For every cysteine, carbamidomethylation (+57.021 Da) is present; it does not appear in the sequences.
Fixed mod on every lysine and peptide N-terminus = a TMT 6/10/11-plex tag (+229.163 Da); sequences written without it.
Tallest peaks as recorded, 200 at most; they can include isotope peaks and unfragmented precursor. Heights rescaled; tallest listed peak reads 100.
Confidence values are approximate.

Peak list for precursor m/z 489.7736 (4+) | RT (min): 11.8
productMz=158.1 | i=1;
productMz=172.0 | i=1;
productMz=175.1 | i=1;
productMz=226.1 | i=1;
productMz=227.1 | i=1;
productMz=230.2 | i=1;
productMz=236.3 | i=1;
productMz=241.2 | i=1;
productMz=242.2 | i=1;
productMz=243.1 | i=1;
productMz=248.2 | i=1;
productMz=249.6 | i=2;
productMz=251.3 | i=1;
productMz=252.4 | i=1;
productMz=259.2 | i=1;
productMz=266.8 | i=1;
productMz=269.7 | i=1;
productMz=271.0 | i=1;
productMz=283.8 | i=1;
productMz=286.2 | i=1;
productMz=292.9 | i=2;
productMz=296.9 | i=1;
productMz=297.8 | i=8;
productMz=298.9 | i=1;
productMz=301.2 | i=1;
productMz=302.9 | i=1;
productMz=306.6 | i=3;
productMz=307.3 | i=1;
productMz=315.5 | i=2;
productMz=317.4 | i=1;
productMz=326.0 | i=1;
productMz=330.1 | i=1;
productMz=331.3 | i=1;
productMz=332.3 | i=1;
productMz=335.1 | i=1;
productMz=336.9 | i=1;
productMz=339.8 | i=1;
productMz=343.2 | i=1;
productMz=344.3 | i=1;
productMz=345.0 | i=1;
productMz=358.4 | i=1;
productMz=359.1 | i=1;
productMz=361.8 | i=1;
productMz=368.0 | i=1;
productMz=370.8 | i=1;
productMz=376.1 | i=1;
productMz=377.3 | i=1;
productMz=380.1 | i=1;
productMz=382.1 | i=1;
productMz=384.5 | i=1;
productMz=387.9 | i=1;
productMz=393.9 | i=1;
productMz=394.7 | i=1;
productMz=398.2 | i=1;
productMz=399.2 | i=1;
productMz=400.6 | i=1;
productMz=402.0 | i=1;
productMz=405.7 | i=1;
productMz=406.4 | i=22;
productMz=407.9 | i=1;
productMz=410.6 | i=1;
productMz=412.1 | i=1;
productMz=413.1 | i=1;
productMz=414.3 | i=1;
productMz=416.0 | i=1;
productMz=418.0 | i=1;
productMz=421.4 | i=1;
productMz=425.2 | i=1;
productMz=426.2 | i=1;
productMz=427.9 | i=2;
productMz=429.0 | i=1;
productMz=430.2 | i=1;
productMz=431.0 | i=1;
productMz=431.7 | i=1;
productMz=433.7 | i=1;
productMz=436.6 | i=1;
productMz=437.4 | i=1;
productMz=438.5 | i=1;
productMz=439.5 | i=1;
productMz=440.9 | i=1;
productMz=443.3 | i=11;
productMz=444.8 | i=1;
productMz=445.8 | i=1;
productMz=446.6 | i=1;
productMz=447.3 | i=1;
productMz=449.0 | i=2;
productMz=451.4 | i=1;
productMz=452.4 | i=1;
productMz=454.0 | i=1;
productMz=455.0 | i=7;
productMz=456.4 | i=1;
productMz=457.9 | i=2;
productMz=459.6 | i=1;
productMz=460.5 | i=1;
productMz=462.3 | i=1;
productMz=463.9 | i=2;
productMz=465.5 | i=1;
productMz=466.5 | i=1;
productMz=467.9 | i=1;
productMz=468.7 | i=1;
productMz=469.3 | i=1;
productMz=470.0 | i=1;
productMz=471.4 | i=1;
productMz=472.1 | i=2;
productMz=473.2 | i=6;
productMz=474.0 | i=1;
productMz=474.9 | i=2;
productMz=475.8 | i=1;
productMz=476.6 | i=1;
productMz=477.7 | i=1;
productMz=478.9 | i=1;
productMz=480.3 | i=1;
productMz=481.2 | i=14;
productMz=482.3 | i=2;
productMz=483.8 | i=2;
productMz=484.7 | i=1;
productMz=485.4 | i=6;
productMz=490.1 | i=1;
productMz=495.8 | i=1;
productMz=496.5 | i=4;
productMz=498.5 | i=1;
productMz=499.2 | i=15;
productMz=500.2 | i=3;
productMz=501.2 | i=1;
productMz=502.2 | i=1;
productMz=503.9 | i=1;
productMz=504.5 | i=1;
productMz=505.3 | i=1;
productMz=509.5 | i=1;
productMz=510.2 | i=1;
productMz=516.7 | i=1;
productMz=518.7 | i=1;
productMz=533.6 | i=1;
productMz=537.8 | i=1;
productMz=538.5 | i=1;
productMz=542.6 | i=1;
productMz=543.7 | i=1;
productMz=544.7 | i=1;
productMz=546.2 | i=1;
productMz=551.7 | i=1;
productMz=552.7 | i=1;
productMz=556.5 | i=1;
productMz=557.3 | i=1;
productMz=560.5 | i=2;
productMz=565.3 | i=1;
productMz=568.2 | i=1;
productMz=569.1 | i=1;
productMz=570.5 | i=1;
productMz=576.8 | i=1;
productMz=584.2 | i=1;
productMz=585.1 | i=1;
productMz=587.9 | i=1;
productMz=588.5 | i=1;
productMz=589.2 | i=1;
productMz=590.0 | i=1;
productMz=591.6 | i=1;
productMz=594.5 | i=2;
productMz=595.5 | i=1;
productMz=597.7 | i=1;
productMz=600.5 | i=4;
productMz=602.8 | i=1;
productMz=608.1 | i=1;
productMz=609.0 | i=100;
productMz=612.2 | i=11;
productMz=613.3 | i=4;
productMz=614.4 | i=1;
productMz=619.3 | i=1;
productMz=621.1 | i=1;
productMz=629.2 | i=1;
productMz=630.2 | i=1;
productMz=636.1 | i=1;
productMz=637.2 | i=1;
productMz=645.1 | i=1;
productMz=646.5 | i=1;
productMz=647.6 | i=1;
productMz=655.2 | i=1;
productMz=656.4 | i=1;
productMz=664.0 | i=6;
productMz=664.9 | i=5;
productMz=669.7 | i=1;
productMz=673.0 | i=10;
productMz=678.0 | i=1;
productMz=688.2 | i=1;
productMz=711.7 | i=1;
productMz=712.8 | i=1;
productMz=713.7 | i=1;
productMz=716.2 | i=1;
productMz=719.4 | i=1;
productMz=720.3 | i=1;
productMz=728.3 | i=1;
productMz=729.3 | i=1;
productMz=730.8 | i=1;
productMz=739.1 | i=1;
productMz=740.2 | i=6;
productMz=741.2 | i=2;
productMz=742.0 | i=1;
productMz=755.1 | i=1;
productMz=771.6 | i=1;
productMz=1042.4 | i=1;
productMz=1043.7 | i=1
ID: APTIQPQHSHEAVRR (confidence 99%)
Modifications: only the fixed ones | Calculated mass: 1955.0652 Da | Precursor error: +0.0 ppm | Bonds covered: 5 of 14 | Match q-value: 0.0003 | From protein: Protein FAM131B (Fam131b, Q3TY60) | Taxon: Mus musculus | Neutral mass: 1955.065 Da | Order taken from the database: A1-T3, P6-Q7, S9-R15
Ions assigned:
y7 2+	427.9
y8 2+	496.5
y10 2+	609.0
y10 3+	406.4
y11 2+	673.0
b3	499.2
b4	612.2
b5	740.2
b3-H2O	481.2
p-H2O 4+	485.4
b3-H2O 13C	482.3
b3 13C	500.2
b4 13C	613.3
b5 13C	741.2

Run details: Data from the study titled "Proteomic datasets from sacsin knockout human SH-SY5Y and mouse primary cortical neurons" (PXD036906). Species of origin: Mus musculus. Digestion of the proteins employed trypsin. Ion dissociation was performed by CID. Expect fragment mass errors of up to 0.5 m/z.